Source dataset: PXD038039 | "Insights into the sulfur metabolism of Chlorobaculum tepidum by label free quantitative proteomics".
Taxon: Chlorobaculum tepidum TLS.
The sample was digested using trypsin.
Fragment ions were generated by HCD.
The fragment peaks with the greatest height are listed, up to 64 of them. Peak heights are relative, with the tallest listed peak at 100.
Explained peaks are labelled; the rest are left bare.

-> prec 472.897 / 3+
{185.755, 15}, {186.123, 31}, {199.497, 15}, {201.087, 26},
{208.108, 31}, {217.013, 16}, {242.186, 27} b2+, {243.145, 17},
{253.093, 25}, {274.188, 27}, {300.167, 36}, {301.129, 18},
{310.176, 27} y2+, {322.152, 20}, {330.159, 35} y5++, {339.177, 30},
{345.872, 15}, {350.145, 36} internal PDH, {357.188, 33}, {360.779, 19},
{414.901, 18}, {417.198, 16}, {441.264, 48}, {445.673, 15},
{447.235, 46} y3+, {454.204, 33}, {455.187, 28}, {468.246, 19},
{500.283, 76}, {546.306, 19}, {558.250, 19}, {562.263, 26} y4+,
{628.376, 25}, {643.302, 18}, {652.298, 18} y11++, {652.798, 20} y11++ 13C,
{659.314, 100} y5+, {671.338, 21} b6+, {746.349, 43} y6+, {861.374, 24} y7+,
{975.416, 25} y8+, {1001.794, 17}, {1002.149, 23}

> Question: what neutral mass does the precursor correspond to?
(m/z − 1.00728) × 3 = 1415.669 Da.

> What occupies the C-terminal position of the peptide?
It is lysine (K).

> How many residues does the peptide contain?
12 amino acid residues.

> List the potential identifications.
  LKAENDSPDHYK (prob. 0.99)

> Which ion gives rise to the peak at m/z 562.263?
It is y4+ at m/z 562.263: the last 4 residues (DHYK), charge 1+.

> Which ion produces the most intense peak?
m/z 659.314, ion y5+, the last 5 residues (PDHYK), charge 1+.